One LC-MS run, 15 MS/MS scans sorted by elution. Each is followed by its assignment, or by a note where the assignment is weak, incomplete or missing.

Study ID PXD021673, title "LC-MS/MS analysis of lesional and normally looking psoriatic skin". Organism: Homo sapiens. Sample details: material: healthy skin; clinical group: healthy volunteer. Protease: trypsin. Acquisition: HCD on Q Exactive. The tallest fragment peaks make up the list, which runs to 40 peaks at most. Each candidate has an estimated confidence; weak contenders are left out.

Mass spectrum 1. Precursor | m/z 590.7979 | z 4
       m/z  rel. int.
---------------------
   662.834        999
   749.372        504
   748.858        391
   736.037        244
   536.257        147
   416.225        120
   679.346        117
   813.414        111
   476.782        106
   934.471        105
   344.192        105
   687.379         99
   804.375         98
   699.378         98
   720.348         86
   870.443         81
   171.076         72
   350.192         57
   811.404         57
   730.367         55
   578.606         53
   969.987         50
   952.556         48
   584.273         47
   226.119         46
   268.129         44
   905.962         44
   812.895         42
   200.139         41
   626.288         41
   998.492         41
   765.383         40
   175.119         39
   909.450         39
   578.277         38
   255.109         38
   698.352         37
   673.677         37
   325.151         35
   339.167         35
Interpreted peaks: 736.037: y25(3+), 679.346: y23(3+), 813.414: y18(2+), 934.471: y21(2+), 344.192: y7(2+), 687.379: y7, 870.443: y19(2+), 969.987: y22(2+), 226.119: int(GPA), 268.129: b3, 905.962: y20(2+), 200.139: y2-H2O, 698.352: y24(3+), 325.151: b4, 339.167: int(P[+15.9949]GPA)
Assignment: GPP[+15.9949]GPAGANGAP[+15.9949]GLRGGAGEP[+15.9949]GKNGAK (25%) or GP[+15.9949]PGPAGANGAP[+15.9949]GLRGGAGEP[+15.9949]GKNGAK (15%)
Same sequence; the site is what is uncertain.

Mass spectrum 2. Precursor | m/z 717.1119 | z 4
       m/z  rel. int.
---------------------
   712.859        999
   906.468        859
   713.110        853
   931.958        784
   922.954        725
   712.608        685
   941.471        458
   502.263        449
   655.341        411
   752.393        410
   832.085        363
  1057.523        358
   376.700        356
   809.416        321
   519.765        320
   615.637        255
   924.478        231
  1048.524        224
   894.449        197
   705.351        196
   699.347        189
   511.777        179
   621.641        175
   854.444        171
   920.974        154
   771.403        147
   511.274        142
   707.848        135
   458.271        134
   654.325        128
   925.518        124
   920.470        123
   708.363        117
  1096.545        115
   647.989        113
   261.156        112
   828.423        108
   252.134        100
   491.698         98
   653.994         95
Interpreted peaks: 712.859: precursor-NH3(4+), 906.468: y10, 713.110: precursor-NH3(4+) iso1, 931.958: b20(2+), 922.954: b20-H2O(2+), 712.608: precursor-H2O(4+), 502.263: y11(2+), 655.341: y7, 752.393: y8, 832.085: y27(3+), 1057.523: b23(2+), 376.700: y8(2+), 809.416: y9, 1048.524: b23-H2O(2+), 894.449: b19-H2O(2+), 705.351: b23(3+), 621.641: b20(3+), 920.974: y20(2+) iso1, 654.325: b21(3+) iso1, 920.470: y20(2+), 252.134: int(GPP), 653.994: b21(3+)
Assignment: EGGKGPRGETGPAGRP[+15.9949]GEVGPPGPPGPAGEK (30%)

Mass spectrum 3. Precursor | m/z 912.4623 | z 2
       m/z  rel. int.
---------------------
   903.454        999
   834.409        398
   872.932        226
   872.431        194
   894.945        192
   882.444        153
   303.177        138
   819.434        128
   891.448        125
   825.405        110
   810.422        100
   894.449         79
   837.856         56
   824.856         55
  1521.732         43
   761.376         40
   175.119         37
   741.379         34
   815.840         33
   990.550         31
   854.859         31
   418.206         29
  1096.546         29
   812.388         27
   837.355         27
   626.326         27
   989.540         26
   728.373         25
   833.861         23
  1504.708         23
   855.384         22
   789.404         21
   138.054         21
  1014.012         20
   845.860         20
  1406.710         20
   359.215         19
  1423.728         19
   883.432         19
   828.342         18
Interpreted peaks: 903.454: precursor-H2O(2+), 303.177: y3, 819.434: y16(2+), 825.405: b17(2+), 810.422: y16-H2O(2+), 1521.732: b15, 761.376: b15(2+), 175.119: y1, 418.206: y4, 1096.546: b11, 812.388: b8, 626.326: b6, 728.373: y7, 1504.708: b15-NH3, 1406.710: b14
Assignment: GEP[+15.9949]GLRGEIGNPGRDGAR (35%)

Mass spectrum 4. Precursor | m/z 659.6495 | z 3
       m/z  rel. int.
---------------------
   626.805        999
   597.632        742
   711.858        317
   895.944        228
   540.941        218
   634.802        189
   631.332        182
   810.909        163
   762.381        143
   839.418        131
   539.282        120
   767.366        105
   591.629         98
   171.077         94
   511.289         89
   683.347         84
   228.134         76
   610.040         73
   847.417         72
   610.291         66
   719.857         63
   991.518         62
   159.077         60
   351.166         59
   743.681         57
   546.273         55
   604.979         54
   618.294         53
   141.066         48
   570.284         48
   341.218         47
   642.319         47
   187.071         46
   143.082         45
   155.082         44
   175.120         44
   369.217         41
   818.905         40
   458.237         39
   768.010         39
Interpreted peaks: 626.805: y13(2+), 597.632: y19(3+), 711.858: y15(2+), 895.944: y19(2+), 810.909: y17(2+), 762.381: y16(2+), 839.418: y18(2+), 539.282: int(P[+15.9949]GPTGL), 171.077: int(P[+15.9949]G), 683.347: y14(2+), 159.077: a2, 618.294: y13-NH3(2+), 570.284: y12(2+), 187.071: b2, 143.082: int(P[+15.9949]G-CO), 155.082: int(GP), 175.120: y1
Assignment: GEP[+15.9949]GPTGLP[+15.9949]GPPGERGGP[+15.9949]GSR (25%) or GEP[+15.9949]GPTGLP[+15.9949]GPP[+15.9949]GERGGPGSR (10%)
Same sequence; the site is what is uncertain.

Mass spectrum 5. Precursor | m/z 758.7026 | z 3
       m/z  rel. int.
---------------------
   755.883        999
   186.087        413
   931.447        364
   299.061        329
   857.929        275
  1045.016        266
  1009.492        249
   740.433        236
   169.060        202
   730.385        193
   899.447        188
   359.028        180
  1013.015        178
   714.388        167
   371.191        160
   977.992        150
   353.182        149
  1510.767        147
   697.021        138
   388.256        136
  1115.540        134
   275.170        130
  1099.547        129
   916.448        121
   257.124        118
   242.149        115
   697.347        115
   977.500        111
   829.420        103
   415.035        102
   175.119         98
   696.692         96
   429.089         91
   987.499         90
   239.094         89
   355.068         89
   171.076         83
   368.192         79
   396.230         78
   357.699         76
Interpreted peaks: 755.883: y16(2+), 186.087: b2, 931.447: y19(2+), 857.929: y18(2+), 1045.016: y22(2+), 1009.492: y21(2+), 169.060: b2-NH3, 730.385: y7, 899.447: y19-CH4SO(2+), 1013.015: y22-CH4SO(2+), 1510.767: y16, 1115.540: y12, 916.448: y9, 257.124: b3, 829.420: y17(2+), 175.119: y1, 171.076: int(P[+15.9949]G)
Assignment: GQAGVM[+15.9949]GFP[+15.9949]GPKGAAGEP[+15.9949]GKAGER (35%)

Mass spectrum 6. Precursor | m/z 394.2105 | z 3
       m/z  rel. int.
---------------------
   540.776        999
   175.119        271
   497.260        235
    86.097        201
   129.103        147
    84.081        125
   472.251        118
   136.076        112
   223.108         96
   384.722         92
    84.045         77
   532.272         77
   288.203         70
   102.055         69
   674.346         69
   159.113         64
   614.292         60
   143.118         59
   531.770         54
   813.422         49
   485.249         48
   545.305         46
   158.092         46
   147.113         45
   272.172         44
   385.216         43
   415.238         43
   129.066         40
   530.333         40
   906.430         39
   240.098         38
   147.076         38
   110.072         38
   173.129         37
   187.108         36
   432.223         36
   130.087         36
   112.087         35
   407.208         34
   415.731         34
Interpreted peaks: 540.776: y8(2+), 175.119: y1, 497.260: y7(2+), 86.097: L/I immonium, 136.076: Y immonium, 84.045: E-H2O immonium, 532.272: y8-H2O(2+) iso1, 102.055: E immonium, 674.346: y5, 159.113: a2, 531.770: y8-H2O(2+), 813.422: y6-NH3, 545.305: y4, 158.092: y1-NH3, 187.108: b2, 432.223: y3, 112.087: R-NH3 immonium, 415.731: y6(2+)
Assignment: VSYRELQER via the M+1 peak (99%)
Protein's organism: Homo sapiens

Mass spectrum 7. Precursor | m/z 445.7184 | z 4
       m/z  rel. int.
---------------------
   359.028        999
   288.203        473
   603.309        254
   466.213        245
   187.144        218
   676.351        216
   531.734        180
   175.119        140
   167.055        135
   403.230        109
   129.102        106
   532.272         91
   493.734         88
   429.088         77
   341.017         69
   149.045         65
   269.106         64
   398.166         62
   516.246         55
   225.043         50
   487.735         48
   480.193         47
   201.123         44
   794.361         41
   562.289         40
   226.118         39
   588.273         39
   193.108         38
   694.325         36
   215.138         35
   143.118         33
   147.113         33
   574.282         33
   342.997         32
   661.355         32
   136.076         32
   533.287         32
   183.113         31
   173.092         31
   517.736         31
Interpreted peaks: 288.203: y2, 603.309: y5, 466.213: b8(2+), 531.734: b9(2+), 175.119: y1, 403.230: y3, 532.272: y4, 269.106: b2, 398.166: int(PQGD), 516.246: b4-H2O, 588.273: b10(2+)
Assignment: HMKHPQGDMIAEDIR via the M+2 peak (99%)
Protein's organism: Homo sapiens

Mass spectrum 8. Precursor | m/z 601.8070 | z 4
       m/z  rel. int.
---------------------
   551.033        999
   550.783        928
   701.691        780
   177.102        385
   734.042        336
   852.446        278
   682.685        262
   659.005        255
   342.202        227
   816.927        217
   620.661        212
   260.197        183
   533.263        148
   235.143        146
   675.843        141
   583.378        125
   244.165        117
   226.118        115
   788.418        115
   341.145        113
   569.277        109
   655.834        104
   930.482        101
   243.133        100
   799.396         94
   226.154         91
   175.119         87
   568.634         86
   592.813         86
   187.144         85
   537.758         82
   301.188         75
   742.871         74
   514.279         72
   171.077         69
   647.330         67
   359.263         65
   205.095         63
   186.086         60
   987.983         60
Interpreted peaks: 551.033: y25(4+) iso1, 550.783: y25(4+), 701.691: y24(3+), 177.102: a2, 734.042: y25(3+), 852.446: y19(2+), 682.685: y23(3+), 659.005: y22(3+), 816.927: y18(2+), 620.661: y21(3+), 235.143: y5(2+), 675.843: y15(2+), 244.165: y2, 226.118: int(PGA), 788.418: y17(2+), 341.145: int(PGAD), 930.482: y21(2+), 226.154: y2-H2O, 568.634: y19(3+), 301.188: y3, 171.077: int(P[+15.9949]G), 647.330: y14(2+), 205.095: b2
Assignment: GFPGADGVAGPKGPAGERGSP[+15.9949]GPAGPK (60%)

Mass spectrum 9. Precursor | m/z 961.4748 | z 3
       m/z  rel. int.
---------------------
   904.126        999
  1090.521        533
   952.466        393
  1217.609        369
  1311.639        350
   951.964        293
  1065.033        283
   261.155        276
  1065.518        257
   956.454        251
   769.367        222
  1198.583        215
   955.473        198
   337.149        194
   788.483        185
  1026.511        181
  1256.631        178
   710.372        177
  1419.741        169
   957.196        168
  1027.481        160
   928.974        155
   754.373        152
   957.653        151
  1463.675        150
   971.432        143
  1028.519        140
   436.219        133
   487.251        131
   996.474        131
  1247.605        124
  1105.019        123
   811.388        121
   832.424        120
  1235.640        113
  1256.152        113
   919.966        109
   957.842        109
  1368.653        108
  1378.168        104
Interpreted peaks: 904.126: y31(3+), 1311.639: b30(2+), 1065.033: b25(2+), 261.155: y3, 1198.583: b28(2+), 955.473: precursor-H2O(3+), 710.372: y16(2+), 1419.741: y16, 754.373: y8, 1463.675: b17, 1028.519: y24(2+), 487.251: y5, 996.474: y12, 1247.605: y28-NH3(2+), 1105.019: b26-NH3(2+), 811.388: y9, 1256.152: y28(2+), 1368.653: b32(2+)
Assignment: GDAGAP[+15.9949]GERGPP[+15.9949]GLAGAPGLRGGAGPP[+15.9949]GPEGGK (35%)

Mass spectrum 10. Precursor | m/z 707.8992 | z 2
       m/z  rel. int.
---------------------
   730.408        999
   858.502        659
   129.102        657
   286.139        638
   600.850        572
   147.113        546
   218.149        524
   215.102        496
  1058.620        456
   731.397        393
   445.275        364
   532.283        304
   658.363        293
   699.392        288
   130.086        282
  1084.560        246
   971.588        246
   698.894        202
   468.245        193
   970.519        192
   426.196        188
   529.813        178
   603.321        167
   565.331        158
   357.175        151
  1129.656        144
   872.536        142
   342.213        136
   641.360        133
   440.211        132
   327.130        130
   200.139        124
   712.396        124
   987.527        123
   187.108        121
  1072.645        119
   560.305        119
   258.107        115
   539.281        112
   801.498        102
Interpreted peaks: 730.408: y7, 858.502: y8, 129.102: y1-H2O, 286.139: b3, 600.850: y12(2+), 147.113: y1, 218.149: y2, 215.102: b2, 1058.620: y10, 445.275: y4, 658.363: y13(2+), 699.392: precursor-H2O(2+) iso1, 130.086: y1-NH3, 1084.560: b11, 971.588: y9, 698.894: precursor-H2O(2+), 970.519: b10, 426.196: b5-H2O, 529.813: y10(2+), 565.331: y11(2+), 357.175: b4, 1129.656: y11, 200.139: y2-H2O, 187.108: a2, 560.305: y5, 258.107: int(DAA), 539.281: b6-H2O
Assignment: VDAASLKGLN[+0.9840]NLAK (99%)
Error: +0.8 ppm
Protein's organism: Homo sapiens

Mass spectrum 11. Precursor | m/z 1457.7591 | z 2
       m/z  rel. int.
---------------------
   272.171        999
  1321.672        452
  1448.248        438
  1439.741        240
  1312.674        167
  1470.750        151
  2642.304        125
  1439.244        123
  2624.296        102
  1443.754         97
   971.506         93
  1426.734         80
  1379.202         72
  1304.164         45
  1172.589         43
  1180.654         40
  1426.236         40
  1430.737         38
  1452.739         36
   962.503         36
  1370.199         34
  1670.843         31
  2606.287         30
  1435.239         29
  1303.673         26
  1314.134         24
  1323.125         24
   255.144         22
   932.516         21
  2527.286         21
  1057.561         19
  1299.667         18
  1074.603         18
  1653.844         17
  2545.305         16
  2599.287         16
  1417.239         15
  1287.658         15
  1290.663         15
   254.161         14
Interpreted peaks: 272.171: y2, 1321.672: b25(2+), 1448.248: precursor-H2O(2+), 1312.674: b25-H2O(2+), 1470.750: b15, 1443.754: y12, 971.506: y16(2+), 1426.734: y12-NH3, 1452.739: b15-H2O, 962.503: y16-H2O(2+), 1370.199: b26(2+), 255.144: y2-NH3, 2527.286: b24, 1057.561: y9, 1653.844: y14-H2O, 1287.658: y11, 254.161: y2-H2O
Assignment: SSGIVSLGVGDRNIDRTELQTITNDPR via the M+1 peak (90%)
Protein's organism: Homo sapiens

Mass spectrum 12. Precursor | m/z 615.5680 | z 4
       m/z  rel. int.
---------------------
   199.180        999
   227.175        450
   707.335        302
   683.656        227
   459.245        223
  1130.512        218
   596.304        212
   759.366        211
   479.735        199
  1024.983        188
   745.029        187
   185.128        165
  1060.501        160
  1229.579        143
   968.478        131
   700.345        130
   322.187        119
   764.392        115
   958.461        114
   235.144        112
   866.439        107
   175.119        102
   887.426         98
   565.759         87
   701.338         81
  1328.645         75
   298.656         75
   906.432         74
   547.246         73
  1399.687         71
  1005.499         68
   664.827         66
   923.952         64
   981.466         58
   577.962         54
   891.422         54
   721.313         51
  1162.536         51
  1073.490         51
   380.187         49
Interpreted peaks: 199.180: a2, 227.175: b2, 707.335: y19(3+), 683.656: y18(3+), 459.245: y3, 1130.512: y9, 596.304: y4, 759.366: y5, 479.735: y7(2+), 1024.983: y18(2+), 745.029: y20(3+), 185.128: int(IA), 1060.501: y19(2+), 1229.579: y10, 700.345: y12(2+), 322.187: y2, 764.392: y13(2+), 958.461: y7, 866.439: y15(2+), 175.119: y1, 887.426: y6, 565.759: y9(2+), 1328.645: y11, 298.656: y4(2+), 1399.687: y12, 664.827: y11(2+), 923.952: y16(2+), 981.466: y17(2+), 577.962: y15(3+), 1073.490: y8, 380.187: y5(2+)
Assignment: LIIASDDGFKAVVGDAQYHHFR (99%)
Error: +1.4 ppm
Protein's organism: Homo sapiens
Cleavage: one end was not made by the enzyme

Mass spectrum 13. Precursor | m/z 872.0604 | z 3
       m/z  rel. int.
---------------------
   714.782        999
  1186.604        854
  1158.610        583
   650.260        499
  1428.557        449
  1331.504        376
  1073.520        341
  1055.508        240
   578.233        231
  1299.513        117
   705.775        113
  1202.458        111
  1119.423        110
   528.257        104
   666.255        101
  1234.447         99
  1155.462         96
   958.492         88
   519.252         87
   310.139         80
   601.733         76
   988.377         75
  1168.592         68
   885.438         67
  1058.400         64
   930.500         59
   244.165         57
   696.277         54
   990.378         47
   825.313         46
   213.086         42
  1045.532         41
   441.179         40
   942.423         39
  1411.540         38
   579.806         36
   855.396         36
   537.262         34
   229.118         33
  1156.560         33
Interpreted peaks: 714.782: y9(2+), 1186.604: b11, 1158.610: a11, 1428.557: y9, 1331.504: y8, 1073.520: b10, 1055.508: b10-H2O, 705.775: y9-H2O(2+), 1119.423: y6, 528.257: b10-H2O(2+), 666.255: y8(2+), 1234.447: y7, 1155.462: b18-NH3(2+), 310.139: int(PPD), 988.377: y5, 1168.592: b11-H2O, 885.438: b8, 696.277: y3, 825.313: y4, 213.086: int(PD), 441.179: int(PPDM), 1411.540: y9-NH3, 537.262: b10(2+), 229.118: b2
Assignment: LDGNRISETSLPPDMYEC[+305.0682]LR (85%)
Error: +3.2 ppm
Protein's organism: Homo sapiens

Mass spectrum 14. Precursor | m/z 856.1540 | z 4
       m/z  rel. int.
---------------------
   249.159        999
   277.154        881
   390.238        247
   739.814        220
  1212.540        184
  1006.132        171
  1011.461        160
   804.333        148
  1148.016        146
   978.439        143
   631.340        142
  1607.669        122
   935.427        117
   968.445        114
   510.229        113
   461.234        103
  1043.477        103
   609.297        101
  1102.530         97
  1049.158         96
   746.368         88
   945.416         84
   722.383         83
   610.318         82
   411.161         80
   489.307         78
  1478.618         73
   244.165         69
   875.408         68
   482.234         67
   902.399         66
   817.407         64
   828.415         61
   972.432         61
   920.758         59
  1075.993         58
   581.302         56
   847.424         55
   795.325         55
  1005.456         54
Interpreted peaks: 249.159: a2, 277.154: b2, 390.238: b3, 1212.540: y20(2+), 1011.461: y26(3+), 804.333: y13(2+), 978.439: y25(3+), 631.340: y6, 1607.669: y13, 461.234: y4, 1102.530: y11, 1049.158: y27(3+), 746.368: y7, 945.416: y24(3+), 411.161: int(TDGH), 489.307: b4, 875.408: y8, 795.325: y13-H2O(2+)
Assignment: YLIVVTDGHPLEGYKEPC[+305.0682]GGLEDAVNEAK (40%)

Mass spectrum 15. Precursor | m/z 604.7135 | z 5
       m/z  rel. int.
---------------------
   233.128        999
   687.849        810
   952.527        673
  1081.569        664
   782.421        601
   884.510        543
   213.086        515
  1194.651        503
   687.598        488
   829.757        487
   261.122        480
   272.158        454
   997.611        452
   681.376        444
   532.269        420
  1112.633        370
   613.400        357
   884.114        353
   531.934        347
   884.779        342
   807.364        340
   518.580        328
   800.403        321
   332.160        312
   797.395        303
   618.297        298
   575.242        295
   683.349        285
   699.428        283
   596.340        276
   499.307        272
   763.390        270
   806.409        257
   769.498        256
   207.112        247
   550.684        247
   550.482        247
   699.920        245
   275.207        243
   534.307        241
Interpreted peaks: 952.527: y8, 1081.569: y9, 782.421: y6, 1194.651: y10, 829.757: y21(3+), 272.158: b3, 681.376: y5, 532.269: b5, 884.114: y22(3+), 332.160: int(APY), 575.242: int(PYAQD), 763.390: y19(3+), 275.207: y2, 534.307: y4
Assignment: SLAPYAQDTQEKLNHQLEGLTFQMKK via the M+1 peak (90%)
Protein's organism: Homo sapiens